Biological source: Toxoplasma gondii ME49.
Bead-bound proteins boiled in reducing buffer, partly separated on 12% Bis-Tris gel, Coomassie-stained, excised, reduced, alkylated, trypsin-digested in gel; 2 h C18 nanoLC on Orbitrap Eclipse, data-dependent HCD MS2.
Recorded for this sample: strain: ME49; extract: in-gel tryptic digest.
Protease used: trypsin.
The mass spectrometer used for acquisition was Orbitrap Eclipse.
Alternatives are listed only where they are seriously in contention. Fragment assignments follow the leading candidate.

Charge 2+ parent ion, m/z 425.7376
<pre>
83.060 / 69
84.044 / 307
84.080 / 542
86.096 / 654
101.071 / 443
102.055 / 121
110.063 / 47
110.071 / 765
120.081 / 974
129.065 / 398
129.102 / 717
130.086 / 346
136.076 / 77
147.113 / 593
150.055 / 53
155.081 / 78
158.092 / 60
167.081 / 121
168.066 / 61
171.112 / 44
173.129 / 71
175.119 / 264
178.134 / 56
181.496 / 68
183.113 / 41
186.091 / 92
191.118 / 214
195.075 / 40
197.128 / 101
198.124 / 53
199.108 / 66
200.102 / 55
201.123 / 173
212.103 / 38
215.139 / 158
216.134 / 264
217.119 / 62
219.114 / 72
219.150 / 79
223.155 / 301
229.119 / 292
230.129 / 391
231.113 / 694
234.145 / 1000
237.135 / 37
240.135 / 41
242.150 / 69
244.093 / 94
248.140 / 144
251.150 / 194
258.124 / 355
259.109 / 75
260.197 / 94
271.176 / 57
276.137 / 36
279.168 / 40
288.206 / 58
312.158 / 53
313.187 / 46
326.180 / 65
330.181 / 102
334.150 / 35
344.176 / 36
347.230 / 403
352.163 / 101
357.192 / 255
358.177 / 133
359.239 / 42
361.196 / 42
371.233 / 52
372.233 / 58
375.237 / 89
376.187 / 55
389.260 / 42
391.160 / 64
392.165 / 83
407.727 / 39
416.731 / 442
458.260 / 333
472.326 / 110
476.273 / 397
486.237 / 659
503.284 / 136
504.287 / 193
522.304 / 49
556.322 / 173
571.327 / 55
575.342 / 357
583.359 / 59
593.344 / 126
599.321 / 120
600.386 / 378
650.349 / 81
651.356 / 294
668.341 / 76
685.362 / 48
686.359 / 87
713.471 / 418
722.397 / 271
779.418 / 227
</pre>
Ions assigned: 147.113 -> y1 +K; 234.145 -> y2 +S; 347.230 -> y3 +I; 476.273 -> y4 +E; 575.342 -> y5 +V; 276.137 -> b2 +QF; 129.102 -> y1-H2O; 130.086 -> y1-NH3; 216.134 -> y2-H2O; 217.119 -> y2-NH3; 458.260 -> y4-H2O; 230.129 -> y4-NH3^2; 279.168 -> y5-H2O^2; 258.124 -> b2-H2O; 259.109 -> b2-NH3; 357.192 -> b3-H2O; 358.177 -> b3-NH3; 486.237 -> b4-H2O; 599.321 -> b5-H2O; 686.359 -> b6-H2O; 101.071 -> a1; 248.140 -> a2; 416.731 -> precursor-H2O^2; 173.129 -> internal-IS-CO; 183.113 -> internal-IS-H2O; 201.123 -> internal-IS; 229.119 -> internal-VE; 376.187 -> internal-FVE; 84.044 -> E-H2O immonium; 84.080 -> K-NH3 immonium; 86.096 -> L/I immonium; 102.055 -> E immonium; 120.081 -> F immonium
Leading candidate: QFVEISK (near certain)
Formula: C39H63N9O12 | Calculated mass: 849.4596 Da | Intensity explained: 56% | Bond coverage: 5 of 6 | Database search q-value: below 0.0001